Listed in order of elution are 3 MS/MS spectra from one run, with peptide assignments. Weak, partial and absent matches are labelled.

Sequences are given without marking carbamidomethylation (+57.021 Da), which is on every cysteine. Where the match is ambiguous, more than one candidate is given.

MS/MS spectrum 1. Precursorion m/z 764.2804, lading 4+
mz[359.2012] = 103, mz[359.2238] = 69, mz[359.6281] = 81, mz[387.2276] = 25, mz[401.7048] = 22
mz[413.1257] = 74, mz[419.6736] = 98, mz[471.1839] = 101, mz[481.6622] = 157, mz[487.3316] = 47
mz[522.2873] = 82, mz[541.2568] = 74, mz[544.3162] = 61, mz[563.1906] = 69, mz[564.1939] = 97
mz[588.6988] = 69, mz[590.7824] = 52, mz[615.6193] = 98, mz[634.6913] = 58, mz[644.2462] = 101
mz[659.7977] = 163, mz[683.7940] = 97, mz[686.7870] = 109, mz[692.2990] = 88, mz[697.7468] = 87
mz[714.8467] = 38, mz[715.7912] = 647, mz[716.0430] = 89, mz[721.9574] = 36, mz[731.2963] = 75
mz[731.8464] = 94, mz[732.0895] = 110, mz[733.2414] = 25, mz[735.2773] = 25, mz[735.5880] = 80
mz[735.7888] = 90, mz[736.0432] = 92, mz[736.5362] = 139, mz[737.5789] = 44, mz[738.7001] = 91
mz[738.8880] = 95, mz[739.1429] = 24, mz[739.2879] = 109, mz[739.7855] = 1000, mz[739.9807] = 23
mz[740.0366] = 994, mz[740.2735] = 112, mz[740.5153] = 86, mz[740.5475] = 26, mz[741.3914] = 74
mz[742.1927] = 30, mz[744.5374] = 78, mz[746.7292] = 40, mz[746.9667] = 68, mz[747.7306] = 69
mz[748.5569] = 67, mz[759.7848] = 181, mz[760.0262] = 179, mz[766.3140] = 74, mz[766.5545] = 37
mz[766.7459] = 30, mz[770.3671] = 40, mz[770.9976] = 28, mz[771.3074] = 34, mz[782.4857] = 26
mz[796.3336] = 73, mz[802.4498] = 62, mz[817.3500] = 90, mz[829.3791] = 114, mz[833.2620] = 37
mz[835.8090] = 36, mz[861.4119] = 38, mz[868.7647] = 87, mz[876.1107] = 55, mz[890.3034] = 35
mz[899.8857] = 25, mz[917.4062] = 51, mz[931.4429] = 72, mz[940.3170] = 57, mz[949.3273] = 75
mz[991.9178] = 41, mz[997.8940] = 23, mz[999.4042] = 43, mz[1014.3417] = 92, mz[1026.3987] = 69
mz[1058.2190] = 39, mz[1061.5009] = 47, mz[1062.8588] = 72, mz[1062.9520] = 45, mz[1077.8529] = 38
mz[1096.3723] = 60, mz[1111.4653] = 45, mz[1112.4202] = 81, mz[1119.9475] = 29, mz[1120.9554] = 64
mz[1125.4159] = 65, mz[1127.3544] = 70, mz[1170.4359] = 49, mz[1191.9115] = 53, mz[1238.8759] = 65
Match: RGRS(ph)T(ph)DEYS(ph)EADEEEEEEEGKPSR
Conf.: 50%
Fragment assignments: 359.20 = y3, 544.32 = y5, 401.70 = y7²⁺, 931.44 = y8, 659.80 = y11²⁺, 817.35 = y14²⁺, 359.63 = b5²⁺, 833.26 = b6, 481.66 = b7²⁺, 563.19 = b8²⁺, 746.73 = b11²⁺, 868.76 = b13²⁺, 715.79 = y12-NH3²⁺, 997.89 = y17-H3PO4²⁺, 1119.95 = y19-H3PO4²⁺, 697.75 = b11-H3PO4²⁺, 1077.85 = b17-H3PO4²⁺, 739.79 = p-H3PO4⁴⁺, 759.78 = p-H2O⁴⁺, 760.03 = p-NH3⁴⁺, 740.04 = p-H3PO4⁴⁺ iso1

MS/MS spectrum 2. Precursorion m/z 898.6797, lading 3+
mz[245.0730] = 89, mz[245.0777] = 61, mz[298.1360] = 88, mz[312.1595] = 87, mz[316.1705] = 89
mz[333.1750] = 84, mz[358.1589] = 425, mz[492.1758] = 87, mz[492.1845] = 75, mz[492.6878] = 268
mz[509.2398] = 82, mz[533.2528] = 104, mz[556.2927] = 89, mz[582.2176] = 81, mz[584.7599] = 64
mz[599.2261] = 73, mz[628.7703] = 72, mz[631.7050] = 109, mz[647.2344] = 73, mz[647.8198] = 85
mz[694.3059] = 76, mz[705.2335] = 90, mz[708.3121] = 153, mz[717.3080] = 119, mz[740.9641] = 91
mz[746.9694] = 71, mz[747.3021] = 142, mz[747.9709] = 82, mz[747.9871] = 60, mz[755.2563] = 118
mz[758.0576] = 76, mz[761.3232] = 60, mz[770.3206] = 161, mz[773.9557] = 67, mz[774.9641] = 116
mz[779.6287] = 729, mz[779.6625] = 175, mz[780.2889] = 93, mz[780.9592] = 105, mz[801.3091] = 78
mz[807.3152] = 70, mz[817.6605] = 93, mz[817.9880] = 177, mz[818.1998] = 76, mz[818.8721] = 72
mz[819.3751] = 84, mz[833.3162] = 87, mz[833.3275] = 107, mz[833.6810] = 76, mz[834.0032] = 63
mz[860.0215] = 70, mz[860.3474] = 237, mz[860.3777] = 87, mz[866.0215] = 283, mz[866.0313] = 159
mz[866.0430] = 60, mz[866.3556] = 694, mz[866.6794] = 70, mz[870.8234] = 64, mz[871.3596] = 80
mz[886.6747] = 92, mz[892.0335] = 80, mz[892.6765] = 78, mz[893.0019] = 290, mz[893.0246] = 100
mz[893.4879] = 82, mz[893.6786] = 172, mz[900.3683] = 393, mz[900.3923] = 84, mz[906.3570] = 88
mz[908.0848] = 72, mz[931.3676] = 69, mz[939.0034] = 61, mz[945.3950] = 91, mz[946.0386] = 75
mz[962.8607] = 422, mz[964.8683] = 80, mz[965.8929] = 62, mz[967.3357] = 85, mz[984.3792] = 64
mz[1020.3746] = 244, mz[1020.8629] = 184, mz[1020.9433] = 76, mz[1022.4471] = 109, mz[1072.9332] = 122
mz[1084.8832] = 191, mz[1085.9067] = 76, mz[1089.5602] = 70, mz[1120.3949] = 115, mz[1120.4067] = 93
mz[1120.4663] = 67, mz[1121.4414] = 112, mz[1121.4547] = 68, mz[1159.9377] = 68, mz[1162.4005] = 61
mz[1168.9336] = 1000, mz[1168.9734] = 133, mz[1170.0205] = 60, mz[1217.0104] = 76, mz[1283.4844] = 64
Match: EDLPAEN(deam)GETKT(ph)EES(ph)PASDEAGEK
Conf.: 30%
Fragment assignments: 333.18 = y3, 533.25 = y5, 755.26 = y13²⁺, 962.86 = y17²⁺, 1020.37 = y18²⁺, 1084.88 = y19²⁺, 1120.41 = y20²⁺, 1168.93 = y21²⁺, 779.63 = y21³⁺, 245.08 = b2, 358.16 = b3, 770.32 = b7, 717.31 = y7-H2O, 1159.94 = y21-H2O²⁺, 584.76 = b11-NH3²⁺, 931.37 = b17-H3PO4²⁺, 866.02 = p-H3PO4³⁺, 892.68 = p-H2O³⁺, 893.00 = p-NH3³⁺, 298.14 = PAE internal, 599.23 = PAEN(deam)GE internal, 866.36 = p-H3PO4³⁺ iso1

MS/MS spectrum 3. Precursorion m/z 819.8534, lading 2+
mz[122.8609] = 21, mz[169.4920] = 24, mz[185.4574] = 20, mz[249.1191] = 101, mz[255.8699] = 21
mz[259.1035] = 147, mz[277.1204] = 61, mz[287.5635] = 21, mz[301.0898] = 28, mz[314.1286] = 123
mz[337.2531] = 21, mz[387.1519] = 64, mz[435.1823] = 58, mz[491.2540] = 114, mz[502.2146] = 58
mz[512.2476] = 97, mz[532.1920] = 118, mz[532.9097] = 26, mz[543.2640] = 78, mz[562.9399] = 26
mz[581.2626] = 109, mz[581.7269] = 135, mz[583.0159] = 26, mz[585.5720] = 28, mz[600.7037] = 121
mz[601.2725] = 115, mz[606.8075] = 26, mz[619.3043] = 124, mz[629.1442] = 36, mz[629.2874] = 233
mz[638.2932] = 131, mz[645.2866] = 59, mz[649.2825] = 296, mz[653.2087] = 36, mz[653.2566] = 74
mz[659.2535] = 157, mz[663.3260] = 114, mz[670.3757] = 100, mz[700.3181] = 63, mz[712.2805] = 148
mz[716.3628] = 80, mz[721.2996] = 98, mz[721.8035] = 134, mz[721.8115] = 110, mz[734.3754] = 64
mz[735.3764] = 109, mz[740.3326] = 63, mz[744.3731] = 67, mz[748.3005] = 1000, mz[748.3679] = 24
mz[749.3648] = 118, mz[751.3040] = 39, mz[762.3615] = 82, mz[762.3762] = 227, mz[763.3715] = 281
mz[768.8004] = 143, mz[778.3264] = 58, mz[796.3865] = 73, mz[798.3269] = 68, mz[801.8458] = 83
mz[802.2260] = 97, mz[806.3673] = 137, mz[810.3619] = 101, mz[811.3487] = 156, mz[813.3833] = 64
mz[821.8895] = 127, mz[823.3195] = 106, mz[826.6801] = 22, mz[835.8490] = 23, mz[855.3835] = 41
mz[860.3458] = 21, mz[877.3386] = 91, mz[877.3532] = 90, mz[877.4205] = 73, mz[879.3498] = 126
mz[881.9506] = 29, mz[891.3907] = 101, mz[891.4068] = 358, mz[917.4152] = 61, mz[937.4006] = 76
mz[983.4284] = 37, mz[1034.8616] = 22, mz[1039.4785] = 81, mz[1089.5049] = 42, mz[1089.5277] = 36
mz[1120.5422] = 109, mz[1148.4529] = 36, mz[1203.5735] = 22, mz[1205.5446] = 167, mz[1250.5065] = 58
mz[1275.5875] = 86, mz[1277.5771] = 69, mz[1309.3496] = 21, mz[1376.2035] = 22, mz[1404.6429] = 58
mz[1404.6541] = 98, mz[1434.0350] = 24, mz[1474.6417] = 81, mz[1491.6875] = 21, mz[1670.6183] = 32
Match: EFITGDVEPTDAESE
Conf.: 99%
Modified residues: none; Monoisotopic mass: 1637.6944 Da; Taxon: Homo sapiens; Termini: one end was not made by the enzyme
Fragment assignments: 748.30 = y7, 877.34 = y8, 1148.45 = y11, 277.12 = b2, 491.25 = b4, 762.36 = b7, 891.41 = b8, 1089.50 = b10, 1275.59 = b12, 1404.64 = b13, 532.19 = y5-H2O, 259.10 = b2-H2O, 645.29 = b6-H2O, 249.12 = a2, 734.38 = a7, 811.35 = p-NH3²⁺

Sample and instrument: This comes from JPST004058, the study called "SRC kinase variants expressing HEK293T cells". Taxon: Homo sapiens. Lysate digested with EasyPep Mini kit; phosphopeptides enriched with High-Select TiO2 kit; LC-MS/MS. Recorded for this sample: strain: HEK293T; material: cell lysate; extract: TiO2 phosphopeptide enrichment; genotype: GFP only (control). Digestion protease: trypsin.